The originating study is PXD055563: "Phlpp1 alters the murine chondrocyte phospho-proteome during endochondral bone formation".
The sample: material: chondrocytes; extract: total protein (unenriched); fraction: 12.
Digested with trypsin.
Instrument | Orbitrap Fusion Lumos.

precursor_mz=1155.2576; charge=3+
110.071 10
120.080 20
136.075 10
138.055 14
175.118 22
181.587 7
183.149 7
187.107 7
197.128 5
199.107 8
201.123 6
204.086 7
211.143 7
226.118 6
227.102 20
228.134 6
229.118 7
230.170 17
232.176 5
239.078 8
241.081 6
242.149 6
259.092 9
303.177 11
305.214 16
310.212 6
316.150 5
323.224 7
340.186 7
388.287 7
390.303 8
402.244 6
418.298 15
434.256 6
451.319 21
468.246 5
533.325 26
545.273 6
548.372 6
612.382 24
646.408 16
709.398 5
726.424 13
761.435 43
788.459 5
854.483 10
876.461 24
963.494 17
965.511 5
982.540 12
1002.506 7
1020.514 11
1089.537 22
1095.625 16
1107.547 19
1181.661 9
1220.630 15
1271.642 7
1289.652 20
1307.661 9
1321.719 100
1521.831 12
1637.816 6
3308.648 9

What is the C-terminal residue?
Arginine (R)

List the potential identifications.
(+304.21)-LDLDN(+0.98)SGSLSVEEFMSLPELQQNPLVQR (secure)

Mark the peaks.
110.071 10 unassigned
120.080 20 imm. F
136.075 10 unassigned
138.055 14 unassigned
175.118 22 y1
181.587 7 unassigned
183.149 7 LP-CO internal
187.107 7 SV internal
197.128 5 unassigned
199.107 8 PE-CO internal
201.123 6 SL internal
204.086 7 unassigned
211.143 7 LP internal
226.118 6 unassigned
227.102 20 PE internal
228.134 6 VQ internal
229.118 7 DL internal
230.170 17 unassigned
232.176 5 unassigned
239.078 8 unassigned
241.081 6 EE-H2O internal
242.149 6 LQ internal
259.092 9 EE internal
303.177 11 y2
305.214 16 cleaved tag
310.212 6 PLV internal
316.150 5 SVE internal
323.224 7 unassigned
340.186 7 LPE internal
388.287 7 unassigned
390.303 8 a1
402.244 6 y3
418.298 15 b1
434.256 6 unassigned
451.319 21 unassigned
468.246 5 PELQ internal
533.325 26 b2
545.273 6 unassigned
548.372 6 unassigned
612.382 24 y5
646.408 16 b3
709.398 5 y6-NH3
726.424 13 y6
761.435 43 b4
788.459 5 unassigned
854.483 10 y7
876.461 24 b5
963.494 17 b6
965.511 5 y8-NH3
982.540 12 y8
1002.506 7 b7-H2O
1020.514 11 b7
1089.537 22 b8-H2O
1095.625 16 y9
1107.547 19 b8
1181.661 9 unassigned
1220.630 15 b9
1271.642 7 unassigned
1289.652 20 b10-H2O
1307.661 9 b10
1321.719 100 y11
1521.831 12 y13
1637.816 6 unassigned
3308.648 9 unassigned